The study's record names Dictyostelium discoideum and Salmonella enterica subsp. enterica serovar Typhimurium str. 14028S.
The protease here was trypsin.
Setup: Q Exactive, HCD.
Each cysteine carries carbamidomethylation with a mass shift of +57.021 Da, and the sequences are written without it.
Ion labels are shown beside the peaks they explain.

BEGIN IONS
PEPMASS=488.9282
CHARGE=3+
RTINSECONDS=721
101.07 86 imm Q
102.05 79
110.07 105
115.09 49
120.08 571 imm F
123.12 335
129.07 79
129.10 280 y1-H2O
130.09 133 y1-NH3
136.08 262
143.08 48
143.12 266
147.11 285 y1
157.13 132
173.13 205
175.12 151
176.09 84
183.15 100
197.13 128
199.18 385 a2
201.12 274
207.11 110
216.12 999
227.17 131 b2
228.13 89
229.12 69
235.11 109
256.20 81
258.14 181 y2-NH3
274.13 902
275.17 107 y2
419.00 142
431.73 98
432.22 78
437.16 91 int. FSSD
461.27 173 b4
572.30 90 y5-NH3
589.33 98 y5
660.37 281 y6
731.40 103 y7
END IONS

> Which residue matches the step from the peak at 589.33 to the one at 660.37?
With a residue mass of 71.04, alanine (A) matches the gap of 71.04.

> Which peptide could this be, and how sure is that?
LIFSSDAAAQSVQK
Est. probability: 0.99

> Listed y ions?
y1, y2, y5, y6 and y7.

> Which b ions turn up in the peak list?
b2 and b4.

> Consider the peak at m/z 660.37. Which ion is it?
Ion y6 is the peak at m/z 660.37: the last 6 residues (AQSVQK), charge 1+.